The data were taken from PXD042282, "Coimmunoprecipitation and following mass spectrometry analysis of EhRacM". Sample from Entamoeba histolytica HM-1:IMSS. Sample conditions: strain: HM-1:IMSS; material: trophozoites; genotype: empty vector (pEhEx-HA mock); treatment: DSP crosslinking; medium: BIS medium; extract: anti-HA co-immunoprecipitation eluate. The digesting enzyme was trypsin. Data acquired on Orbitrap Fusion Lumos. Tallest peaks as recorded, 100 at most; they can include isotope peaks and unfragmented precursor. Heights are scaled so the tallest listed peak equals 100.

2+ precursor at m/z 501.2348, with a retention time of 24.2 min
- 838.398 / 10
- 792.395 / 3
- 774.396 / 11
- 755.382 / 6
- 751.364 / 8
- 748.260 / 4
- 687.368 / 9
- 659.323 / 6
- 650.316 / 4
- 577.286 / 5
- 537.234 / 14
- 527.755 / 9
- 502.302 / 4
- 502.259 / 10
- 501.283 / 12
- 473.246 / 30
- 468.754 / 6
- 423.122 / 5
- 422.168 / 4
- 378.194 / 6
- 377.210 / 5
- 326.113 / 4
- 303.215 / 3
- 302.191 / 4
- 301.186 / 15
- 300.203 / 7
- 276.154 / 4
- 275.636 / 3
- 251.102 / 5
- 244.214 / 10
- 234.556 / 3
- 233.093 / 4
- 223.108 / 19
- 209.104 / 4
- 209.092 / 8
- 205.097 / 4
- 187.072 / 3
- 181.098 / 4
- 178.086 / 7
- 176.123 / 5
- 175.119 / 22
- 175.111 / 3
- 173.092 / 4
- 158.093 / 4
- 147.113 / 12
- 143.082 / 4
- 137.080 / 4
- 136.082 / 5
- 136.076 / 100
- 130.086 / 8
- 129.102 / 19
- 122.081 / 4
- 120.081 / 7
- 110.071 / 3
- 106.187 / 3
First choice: YSTINM[+15.9949]EK
Probability correct: 99%
PTMs: oxidation on M6; Chemical formula: C42H68N10O16S; Calculated monoisotopic mass: 1000.4535 Da; Bond coverage: 6 of 7; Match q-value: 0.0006; Protein's organism: Entamoeba histolytica; Observed mass: 1000.455 Da
Annotated peaks:
m/z 129.102: y1-H2O+
m/z 130.086: y1-NH3+
m/z 136.076: imm Y
m/z 137.080: imm Y isotope
m/z 147.113: y1+
m/z 223.108: a2+
m/z 233.093: b2-H2O+
m/z 251.102: b2+
m/z 276.154: y2+
m/z 537.234: y4+
m/z 650.316: y5+
m/z 687.368: y6-CH4SO+
m/z 751.364: y6+
m/z 774.396: y7-CH4SO+
m/z 838.398: y7+